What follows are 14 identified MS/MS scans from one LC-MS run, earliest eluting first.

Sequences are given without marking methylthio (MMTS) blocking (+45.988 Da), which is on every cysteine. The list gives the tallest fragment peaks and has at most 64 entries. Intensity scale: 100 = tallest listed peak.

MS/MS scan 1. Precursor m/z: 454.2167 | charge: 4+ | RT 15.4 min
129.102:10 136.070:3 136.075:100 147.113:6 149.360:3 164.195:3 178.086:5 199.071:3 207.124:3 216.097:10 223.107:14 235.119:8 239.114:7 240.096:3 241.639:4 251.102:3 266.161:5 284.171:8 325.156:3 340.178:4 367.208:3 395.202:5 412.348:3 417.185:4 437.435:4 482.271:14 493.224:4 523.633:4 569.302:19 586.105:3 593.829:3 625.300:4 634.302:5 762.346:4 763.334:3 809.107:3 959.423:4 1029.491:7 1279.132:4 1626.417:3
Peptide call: YSQAPHTSSASQSPTHK - high, 99%
Monoisotopic mass: 1812.8391 Da; Bond coverage: 8 of 16; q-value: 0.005; Measured neutral mass: 1812.838 Da; Residues whose order the peaks leave open: Y1-S2, Q3-P5, H6-T7, A10-Q12, P14-T15
Fragment ions: y1-H2O (129.102) | imm. Y (136.075) | y1 (147.113) | int PH-CO (207.124) | int SQ (216.097) | a2 (223.107) | int PH (235.119) | int HT (239.114) | y4++ (241.639) | b2 (251.102) | y2-H2O (266.161) | y2 (284.171) | y6-H2O++ (340.178) | y3-H2O (367.208) | y4 (482.271) | y5 (569.302) | y12-H2O++ (625.300) | y12++ (634.302) | b9 (959.423) | y10 (1029.491)

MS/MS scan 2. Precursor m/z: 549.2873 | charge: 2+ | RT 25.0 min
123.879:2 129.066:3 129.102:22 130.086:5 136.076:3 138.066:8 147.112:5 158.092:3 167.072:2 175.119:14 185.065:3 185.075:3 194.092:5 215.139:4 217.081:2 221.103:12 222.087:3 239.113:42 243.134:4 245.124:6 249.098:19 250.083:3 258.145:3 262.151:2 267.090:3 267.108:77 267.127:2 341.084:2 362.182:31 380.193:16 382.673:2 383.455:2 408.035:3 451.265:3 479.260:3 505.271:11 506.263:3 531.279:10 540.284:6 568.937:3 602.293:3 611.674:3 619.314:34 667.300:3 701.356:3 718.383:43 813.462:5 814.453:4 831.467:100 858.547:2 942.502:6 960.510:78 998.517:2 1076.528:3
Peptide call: HELVNGSVSR - high, 99%
Monoisotopic mass: 1096.5625 Da; Bond coverage: 7 of 9; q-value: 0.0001; Measured neutral mass: 1096.560 Da; Residues whose order the peaks leave open: G6-V8
Fragment ions: y1-NH3 (158.092) | y1 (175.119) | int EL-CO (215.139) | a2 (239.113) | int EL (243.134) | y2-NH3 (245.124) | b2-H2O (249.098) | y2 (262.151) | b2 (267.108) | b3-H2O (362.182) | b3 (380.193) | a4 (451.265) | b4 (479.260) | y5 (505.271) | precursor-H2O++ (540.284) | y6-NH3 (602.293) | y6 (619.314) | y7-NH3 (701.356) | y7 (718.383) | y8-H2O (813.462) | y8 (831.467) | y9-H2O (942.502) | y9 (960.510)

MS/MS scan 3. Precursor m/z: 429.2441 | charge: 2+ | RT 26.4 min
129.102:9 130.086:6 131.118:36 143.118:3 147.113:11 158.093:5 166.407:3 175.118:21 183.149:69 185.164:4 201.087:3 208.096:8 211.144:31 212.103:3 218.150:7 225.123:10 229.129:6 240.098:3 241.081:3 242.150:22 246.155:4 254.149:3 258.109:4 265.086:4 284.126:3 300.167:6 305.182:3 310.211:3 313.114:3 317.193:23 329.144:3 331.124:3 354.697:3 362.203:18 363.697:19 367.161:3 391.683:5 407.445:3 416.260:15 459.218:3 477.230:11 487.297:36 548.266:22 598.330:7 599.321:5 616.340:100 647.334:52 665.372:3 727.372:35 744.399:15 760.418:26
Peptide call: LQEAVAAR - high, 99%
Monoisotopic mass: 856.4767 Da; Bond coverage: 7 of 7; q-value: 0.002; Measured neutral mass: 856.474 Da; Residues whose order the peaks leave open: none
Fragment ions: y1-NH3 (158.093) | y1 (175.118) | int EA (201.087) | b2-NH3 (225.123) | y2-NH3 (229.129) | int QE-H2O (240.098) | b2 (242.150) | y2 (246.155) | int QE (258.109) | y3-NH3 (300.167) | y3 (317.193) | int QEA (329.144) | y7-H2O++ (363.697) | y4 (416.260) | y5 (487.297) | y6-H2O (598.330) | y6 (616.340) | y7-NH3 (727.372) | y7 (744.399)

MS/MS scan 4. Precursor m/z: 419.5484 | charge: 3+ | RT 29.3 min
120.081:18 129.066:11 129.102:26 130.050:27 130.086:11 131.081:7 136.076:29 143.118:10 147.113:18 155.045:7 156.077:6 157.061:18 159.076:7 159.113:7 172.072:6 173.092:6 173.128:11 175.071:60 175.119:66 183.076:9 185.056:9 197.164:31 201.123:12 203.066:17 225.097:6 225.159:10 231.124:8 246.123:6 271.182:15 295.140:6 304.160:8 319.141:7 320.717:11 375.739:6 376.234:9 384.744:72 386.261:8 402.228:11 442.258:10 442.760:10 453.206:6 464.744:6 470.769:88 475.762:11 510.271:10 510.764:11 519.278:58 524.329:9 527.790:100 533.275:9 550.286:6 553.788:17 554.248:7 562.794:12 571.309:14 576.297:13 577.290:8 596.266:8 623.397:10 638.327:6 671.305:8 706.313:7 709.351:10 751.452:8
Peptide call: DSNGDQVRPLR - high, 99%
Monoisotopic mass: 1255.6269 Da; Bond coverage: 8 of 10; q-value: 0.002; Measured neutral mass: 1255.623 Da; Residues whose order the peaks leave open: R8-L10
Fragment ions: int NG (172.072) | a2 (175.071) | y1 (175.119) | b2-H2O (185.056) | b2 (203.066) | y4++ (271.182) | y5++ (320.717) | y6-NH3++ (376.234) | y6++ (384.744) | y7++ (442.258) | y7++ iso1 (442.760) | y8++ (470.769) | y9-NH3++ (519.278) | y4-NH3 (524.329) | y9++ (527.790) | y10-NH3++ (562.794) | y10++ (571.309) | y5-NH3 (623.397) | y6-NH3 (751.452)

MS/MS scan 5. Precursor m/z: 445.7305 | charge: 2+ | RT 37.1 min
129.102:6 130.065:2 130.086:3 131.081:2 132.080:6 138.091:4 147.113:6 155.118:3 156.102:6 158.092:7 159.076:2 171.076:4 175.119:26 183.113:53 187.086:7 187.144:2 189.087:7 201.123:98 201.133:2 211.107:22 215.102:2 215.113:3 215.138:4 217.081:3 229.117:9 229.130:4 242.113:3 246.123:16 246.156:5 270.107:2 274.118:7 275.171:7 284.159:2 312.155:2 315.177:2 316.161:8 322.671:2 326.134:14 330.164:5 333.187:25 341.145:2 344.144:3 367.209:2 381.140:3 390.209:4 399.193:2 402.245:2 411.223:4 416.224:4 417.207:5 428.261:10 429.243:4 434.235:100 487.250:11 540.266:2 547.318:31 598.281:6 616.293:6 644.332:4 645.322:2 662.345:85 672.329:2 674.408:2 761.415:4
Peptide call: EVDITSAR - high, 99%
Monoisotopic mass: 889.4505 Da; Bond coverage: 7 of 7; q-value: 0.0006; Measured neutral mass: 889.446 Da; Residues whose order the peaks leave open: none
Fragment ions: int SA-CO (131.081) | y1-NH3 (158.092) | int SA (159.076) | int TS-H2O (171.076) | y1 (175.119) | int IT-CO (187.144) | int TS (189.087) | a2 (201.123) | b2-H2O (211.107) | int VD (215.102) | int IT (215.138) | b2 (229.117) | y2-NH3 (229.130) | y2 (246.156) | int DIT-H2O (312.155) | y3-H2O (315.177) | y3-NH3 (316.161) | y6-H2O++ (322.671) | b3-H2O (326.134) | int DIT (330.164) | y3 (333.187) | b3 (344.144) | y4-H2O (416.224) | y4-NH3 (417.207) | y4 (434.235) | b5-H2O (540.266) | y5 (547.318) | y6-H2O (644.332) | y6-NH3 (645.322) | y6 (662.345) | y7 (761.415)

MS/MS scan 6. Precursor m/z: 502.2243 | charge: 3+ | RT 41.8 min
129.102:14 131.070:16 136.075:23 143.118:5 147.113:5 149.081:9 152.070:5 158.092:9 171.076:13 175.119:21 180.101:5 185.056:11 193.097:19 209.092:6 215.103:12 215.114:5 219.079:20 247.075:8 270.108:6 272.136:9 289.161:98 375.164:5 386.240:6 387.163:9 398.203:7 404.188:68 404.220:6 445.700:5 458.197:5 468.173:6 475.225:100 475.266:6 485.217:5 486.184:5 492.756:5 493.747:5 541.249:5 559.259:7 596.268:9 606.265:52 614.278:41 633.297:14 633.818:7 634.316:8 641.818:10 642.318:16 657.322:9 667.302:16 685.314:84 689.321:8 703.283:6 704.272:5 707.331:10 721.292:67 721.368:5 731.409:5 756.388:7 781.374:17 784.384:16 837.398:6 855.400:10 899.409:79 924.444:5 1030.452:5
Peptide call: KGPDSEAVDMADGGR - fairly high, 90%
Monoisotopic mass: 1503.6624 Da; Bond coverage: 9 of 14; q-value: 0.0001; Measured neutral mass: 1503.651 Da; Residues whose order the peaks leave open: K1-D4, S5-E6
Fragment ions: y1-NH3 (158.092) | y1 (175.119) | int VD (215.103) | y2-NH3 (215.114) | int DM-CO (219.079) | int DM (247.075) | int GPD (270.108) | y3-NH3 (272.136) | y3 (289.161) | y4-NH3 (387.163) | b4 (398.203) | y4 (404.188) | y5-NH3 (458.197) | y5 (475.225) | b6-H2O (596.268) | y6 (606.265) | b6 (614.278) | a7 (657.322) | b7-H2O (667.302) | b7 (685.314) | y7-H2O (703.283) | y7-NH3 (704.272) | y7 (721.292) | a8 (756.388) | b8 (784.384) | b9 (899.409) | b10 (1030.452)

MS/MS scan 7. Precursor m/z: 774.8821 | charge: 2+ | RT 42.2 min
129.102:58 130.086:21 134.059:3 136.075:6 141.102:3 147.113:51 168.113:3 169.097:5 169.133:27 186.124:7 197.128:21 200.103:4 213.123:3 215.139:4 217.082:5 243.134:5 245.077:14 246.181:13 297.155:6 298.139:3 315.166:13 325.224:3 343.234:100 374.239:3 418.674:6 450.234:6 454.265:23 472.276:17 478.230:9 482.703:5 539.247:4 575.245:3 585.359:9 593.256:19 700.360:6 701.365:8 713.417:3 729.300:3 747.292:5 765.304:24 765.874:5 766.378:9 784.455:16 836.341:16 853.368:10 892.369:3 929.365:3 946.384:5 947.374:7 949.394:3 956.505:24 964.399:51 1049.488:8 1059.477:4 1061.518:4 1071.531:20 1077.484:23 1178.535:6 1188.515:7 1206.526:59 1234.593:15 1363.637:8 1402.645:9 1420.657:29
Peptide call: KGEYDGDAQIEPVK - high, 99%
Monoisotopic mass: 1547.7468 Da; Bond coverage: 12 of 13; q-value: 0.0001; Measured neutral mass: 1547.750 Da; Residues whose order the peaks leave open: G6-D7
Fragment ions: y1-H2O (129.102) | y1-NH3 (130.086) | imm. Y (136.075) | y1 (147.113) | b2-H2O (168.113) | b2-NH3 (169.097) | int PV-CO (169.133) | b2 (186.124) | int PV (197.128) | int AQ (200.103) | int IE-CO (215.139) | int IE (243.134) | y2 (246.181) | b3-H2O (297.155) | b3-NH3 (298.139) | b3 (315.166) | y3-H2O (325.224) | y3 (343.234) | b8++ (418.674) | a4 (450.234) | y4-H2O (454.265) | y4 (472.276) | b4 (478.230) | b9++ (482.703) | b10++ (539.247) | b5-H2O (575.245) | y5 (585.359) | b5 (593.256) | y6 (713.417) | b7-H2O (747.292) | b7 (765.304) | precursor-H2O++ (765.874) | y7 (784.455) | b8 (836.341) | b9-H2O (946.384) | b9-NH3 (947.374) | y9 (956.505) | b9 (964.399) | a10 (1049.488) | b10-H2O (1059.477) | y10 (1071.531) | b10 (1077.484) | a11 (1178.535) | b11-H2O (1188.515) | b11 (1206.526) | y11 (1234.593) | y12 (1363.637) | b13 (1402.645) | y13 (1420.657)

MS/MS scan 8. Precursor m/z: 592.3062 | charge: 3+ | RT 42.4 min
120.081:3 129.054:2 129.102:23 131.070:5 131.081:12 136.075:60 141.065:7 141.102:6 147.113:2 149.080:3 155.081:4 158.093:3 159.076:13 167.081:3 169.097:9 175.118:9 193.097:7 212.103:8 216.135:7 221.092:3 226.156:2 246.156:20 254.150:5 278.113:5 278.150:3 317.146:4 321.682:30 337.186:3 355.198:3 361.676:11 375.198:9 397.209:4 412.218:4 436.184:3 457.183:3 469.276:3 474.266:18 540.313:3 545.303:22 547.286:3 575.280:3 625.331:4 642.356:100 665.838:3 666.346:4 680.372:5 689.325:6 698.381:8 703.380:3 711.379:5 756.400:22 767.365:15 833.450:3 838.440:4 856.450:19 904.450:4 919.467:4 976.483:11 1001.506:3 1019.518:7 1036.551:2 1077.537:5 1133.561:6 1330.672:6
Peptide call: GTASKPGVTGYNPAVEAR - high, 99%
Monoisotopic mass: 1773.9010 Da; Bond coverage: 13 of 17; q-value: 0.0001; Measured neutral mass: 1773.897 Da; Residues whose order the peaks leave open: G1-T2, A3-S4, P6-V8
Fragment ions: a2 (131.081) | imm. Y (136.075) | b2-H2O (141.065) | int PA-CO (141.102) | int PG (155.081) | y1-NH3 (158.093) | b2 (159.076) | int PA (169.097) | y1 (175.118) | int GY-CO (193.097) | b3-H2O (212.103) | int SK (216.135) | int GY (221.092) | int KP (226.156) | y2 (246.156) | int PGV (254.150) | int YN (278.113) | b4 (317.146) | y6++ (321.682) | int PGVT (355.198) | y3 (375.198) | int PAVE (397.209) | int PGVTG (412.218) | int TGYN (436.184) | y4 (474.266) | y5 (545.303) | int PGVTGY (575.280) | y6-NH3 (625.331) | y6 (642.356) | y13++ (665.838) | b8-H2O (680.372) | b8 (698.381) | y7 (756.400) | b10-H2O (838.440) | b10 (856.450) | y8 (919.467) | y9 (976.483) | b11-H2O (1001.506) | b11 (1019.518) | y10 (1077.537) | b12 (1133.561) | y13 (1330.672)

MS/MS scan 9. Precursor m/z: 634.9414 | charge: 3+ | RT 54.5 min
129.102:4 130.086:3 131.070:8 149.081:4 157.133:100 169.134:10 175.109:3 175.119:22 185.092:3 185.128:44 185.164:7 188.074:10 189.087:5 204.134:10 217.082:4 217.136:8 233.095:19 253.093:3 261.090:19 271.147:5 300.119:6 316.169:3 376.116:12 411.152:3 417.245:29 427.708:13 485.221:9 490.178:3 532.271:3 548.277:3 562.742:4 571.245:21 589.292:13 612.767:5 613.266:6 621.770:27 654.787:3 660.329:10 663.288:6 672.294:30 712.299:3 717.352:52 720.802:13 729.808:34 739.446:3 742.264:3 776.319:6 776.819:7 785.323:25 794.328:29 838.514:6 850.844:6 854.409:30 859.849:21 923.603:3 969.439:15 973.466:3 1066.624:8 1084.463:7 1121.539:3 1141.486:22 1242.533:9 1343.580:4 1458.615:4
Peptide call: ALMEDTTGDDHGAGDLER - high, 99%
Monoisotopic mass: 1901.8061 Da; Bond coverage: 15 of 17; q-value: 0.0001; Measured neutral mass: 1901.802 Da; Residues whose order the peaks leave open: A1-L2, L16-E17
Fragment ions: a2 (157.133) | y1 (175.119) | b2 (185.128) | int DT-CO (189.087) | int DT (217.082) | int ME-CO (233.095) | int DH (253.093) | int ME (261.090) | b3 (316.169) | int MED (376.116) | y3 (417.245) | y8++ (427.708) | y9++ (485.221) | y4 (532.271) | y11++ (571.245) | y5 (589.292) | y12-H2O++ (612.767) | y12-H2O++ iso1 (613.266) | y12++ (621.770) | y6 (660.329) | y13-H2O++ (663.288) | y13++ (672.294) | y7 (717.352) | y14-H2O++ (720.802) | y14++ (729.808) | y15-H2O++ (785.323) | y15++ (794.328) | y16-H2O++ (850.844) | y8 (854.409) | y16++ (859.849) | y9 (969.439) | y10 (1084.463) | y11 (1141.486) | y12 (1242.533) | y13 (1343.580) | y14 (1458.615)

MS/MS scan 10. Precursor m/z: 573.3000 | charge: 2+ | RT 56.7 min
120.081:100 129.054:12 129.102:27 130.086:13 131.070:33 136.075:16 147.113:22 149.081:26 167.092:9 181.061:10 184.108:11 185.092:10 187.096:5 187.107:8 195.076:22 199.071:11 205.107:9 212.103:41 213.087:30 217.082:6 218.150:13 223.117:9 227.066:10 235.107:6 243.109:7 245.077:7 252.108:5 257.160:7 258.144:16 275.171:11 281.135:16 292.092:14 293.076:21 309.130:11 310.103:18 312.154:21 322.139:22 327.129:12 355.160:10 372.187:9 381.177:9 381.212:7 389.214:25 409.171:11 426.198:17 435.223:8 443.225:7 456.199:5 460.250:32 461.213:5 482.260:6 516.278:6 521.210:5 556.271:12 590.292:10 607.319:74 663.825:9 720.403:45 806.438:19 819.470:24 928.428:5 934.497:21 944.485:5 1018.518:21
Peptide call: NPDVIFANQK - high, 99%
Monoisotopic mass: 1144.5877 Da; Bond coverage: 9 of 9; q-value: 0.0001; Measured neutral mass: 1144.585 Da; Residues whose order the peaks leave open: none
Fragment ions: imm. F (120.081) | y1-H2O (129.102) | y1-NH3 (130.086) | y1 (147.113) | a2 (184.108) | int PD-CO (185.092) | b2-NH3 (195.076) | b2 (212.103) | int PD (213.087) | int NQ (243.109) | y2-H2O (257.160) | y2-NH3 (258.144) | y2 (275.171) | b3-NH3 (310.103) | int PDV (312.154) | b3 (327.129) | y3-NH3 (372.187) | y3 (389.214) | b4-NH3 (409.171) | b4 (426.198) | y4-NH3 (443.225) | y4 (460.250) | int FANQ (461.213) | y9++ (516.278) | y5-NH3 (590.292) | y5 (607.319) | y6 (720.403) | y7 (819.470) | y8 (934.497)

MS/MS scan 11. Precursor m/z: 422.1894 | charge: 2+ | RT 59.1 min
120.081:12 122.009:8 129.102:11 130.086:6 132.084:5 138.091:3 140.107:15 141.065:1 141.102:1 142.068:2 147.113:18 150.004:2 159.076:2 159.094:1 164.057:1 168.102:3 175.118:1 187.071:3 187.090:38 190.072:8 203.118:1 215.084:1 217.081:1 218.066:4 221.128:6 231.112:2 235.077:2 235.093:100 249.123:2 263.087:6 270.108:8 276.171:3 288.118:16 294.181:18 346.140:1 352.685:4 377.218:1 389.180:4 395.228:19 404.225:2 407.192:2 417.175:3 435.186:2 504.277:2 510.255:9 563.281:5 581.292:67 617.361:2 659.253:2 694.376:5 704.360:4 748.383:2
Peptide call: CIADTFK - high, 99%
Monoisotopic mass: 842.3666 Da; Bond coverage: 6 of 6; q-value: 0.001; Measured neutral mass: 842.364 Da; Residues whose order the peaks leave open: none
Fragment ions: imm. F (120.081) | a1 (122.009) | y1-H2O (129.102) | y1-NH3 (130.086) | y1 (147.113) | int AD-CO (159.076) | int AD (187.071) | int DT (217.081) | int TF-CO (221.128) | int TF-H2O (231.112) | a2 (235.093) | int TF (249.123) | b2 (263.087) | int ADT-H2O (270.108) | y2-H2O (276.171) | int ADT (288.118) | y2 (294.181) | y3-H2O (377.218) | y3 (395.228) | int ADTF (435.186) | y4 (510.255) | y5-H2O (563.281) | y5 (581.292) | y6 (694.376)

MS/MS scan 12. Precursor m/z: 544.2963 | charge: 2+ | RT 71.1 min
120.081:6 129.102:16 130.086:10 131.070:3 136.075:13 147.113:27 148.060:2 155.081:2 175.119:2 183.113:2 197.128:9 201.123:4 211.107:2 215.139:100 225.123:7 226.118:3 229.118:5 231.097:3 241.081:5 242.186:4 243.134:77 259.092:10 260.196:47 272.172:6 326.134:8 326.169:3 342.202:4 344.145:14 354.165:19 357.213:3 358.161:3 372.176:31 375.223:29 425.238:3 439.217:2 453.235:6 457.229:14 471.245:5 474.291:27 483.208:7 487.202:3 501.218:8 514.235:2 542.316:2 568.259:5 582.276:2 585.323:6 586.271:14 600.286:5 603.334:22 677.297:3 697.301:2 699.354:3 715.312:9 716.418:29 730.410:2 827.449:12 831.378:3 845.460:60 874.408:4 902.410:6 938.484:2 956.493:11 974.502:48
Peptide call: IEELEVDIK - high, 99%
Monoisotopic mass: 1086.5809 Da; Bond coverage: 8 of 8; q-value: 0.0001; Measured neutral mass: 1086.578 Da; Residues whose order the peaks leave open: none
Fragment ions: y1-H2O (129.102) | y1-NH3 (130.086) | y1 (147.113) | int EV-CO (201.123) | int EV-H2O (211.107) | a2 (215.139) | b2-H2O (225.123) | int EV (229.118) | int EE-CO (231.097) | int EE-H2O (241.081) | y2-H2O (242.186) | b2 (243.134) | int EE (259.092) | y2 (260.196) | int EVD-H2O (326.134) | int LEV (342.202) | int EVD (344.145) | b3-H2O (354.165) | y3-H2O (357.213) | b3 (372.176) | y3 (375.223) | int LEVD (457.229) | int ELEV (471.245) | y4 (474.291) | int EELE (501.218) | y5-H2O (585.323) | y5 (603.334) | y6 (716.418) | y7-H2O (827.449) | y7 (845.460) | y8-H2O (956.493) | y8 (974.502)

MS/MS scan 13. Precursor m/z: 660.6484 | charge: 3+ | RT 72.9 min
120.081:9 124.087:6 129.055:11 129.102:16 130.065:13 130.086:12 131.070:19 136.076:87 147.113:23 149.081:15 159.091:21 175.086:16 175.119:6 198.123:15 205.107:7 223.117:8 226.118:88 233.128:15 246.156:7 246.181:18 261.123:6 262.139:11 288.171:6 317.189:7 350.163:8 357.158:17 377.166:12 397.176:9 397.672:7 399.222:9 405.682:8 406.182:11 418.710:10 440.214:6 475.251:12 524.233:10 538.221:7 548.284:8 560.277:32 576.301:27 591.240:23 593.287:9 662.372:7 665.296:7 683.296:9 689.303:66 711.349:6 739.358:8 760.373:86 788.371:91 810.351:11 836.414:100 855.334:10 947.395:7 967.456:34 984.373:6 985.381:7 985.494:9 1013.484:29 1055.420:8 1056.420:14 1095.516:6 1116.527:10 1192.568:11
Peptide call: DRGATMGVPQMPYTGGDVK - high, 99%
Monoisotopic mass: 1978.9241 Da; Bond coverage: 10 of 18; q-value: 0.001; Measured neutral mass: 1978.923 Da; Residues whose order the peaks leave open: D1-G7, G15-D17
Fragment ions: y1-H2O (129.102) | y1-NH3 (130.086) | imm. Y (136.076) | y1 (147.113) | int PQ-CO (198.123) | int PQ (226.118) | int PY-CO (233.128) | y2 (246.181) | int PY (261.123) | int PQM (357.158) | y8++ (418.710) | y5 (475.251) | y6 (576.301) | int PYTGGD (591.240) | b7 (689.303) | y7 (739.358) | a8 (760.373) | b8 (788.371) | y8 (836.414) | y9 (967.456) | a10 (985.494) | b10 (1013.484) | y10 (1095.516) | y11 (1192.568)

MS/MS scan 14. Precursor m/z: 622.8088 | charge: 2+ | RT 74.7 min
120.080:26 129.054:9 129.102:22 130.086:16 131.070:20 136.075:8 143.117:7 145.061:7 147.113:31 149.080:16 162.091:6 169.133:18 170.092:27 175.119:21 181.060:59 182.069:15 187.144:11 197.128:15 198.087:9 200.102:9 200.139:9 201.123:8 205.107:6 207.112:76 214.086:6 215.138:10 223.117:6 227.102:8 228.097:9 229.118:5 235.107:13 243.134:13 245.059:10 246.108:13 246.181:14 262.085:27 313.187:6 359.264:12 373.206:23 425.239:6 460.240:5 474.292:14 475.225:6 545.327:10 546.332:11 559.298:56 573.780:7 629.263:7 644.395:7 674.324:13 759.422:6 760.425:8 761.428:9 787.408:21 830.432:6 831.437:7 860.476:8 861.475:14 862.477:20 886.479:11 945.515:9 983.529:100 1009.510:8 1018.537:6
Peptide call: NM[+15.9949]PVIDWPTR - high, 99%
Monoisotopic mass: 1243.6019 Da; Bond coverage: 6 of 9; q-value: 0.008; Measured neutral mass: 1243.603 Da; Residues whose order the peaks leave open: N1-M2, W7-T9
Fragment ions: y1 (175.119) | b2-CH4SO (198.087) | b2-NH3 (245.059) | b2 (262.085) | int PVID (425.239) | y4 (559.298) | y5 (674.324) | y6 (787.408) | y7 (886.479) | y8 (983.529)

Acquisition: The sample is from Marchantia polymorpha. Digestion of the proteins employed trypsin. Precursors were fragmented using HCD; instrument: Orbitrap Exploris 480.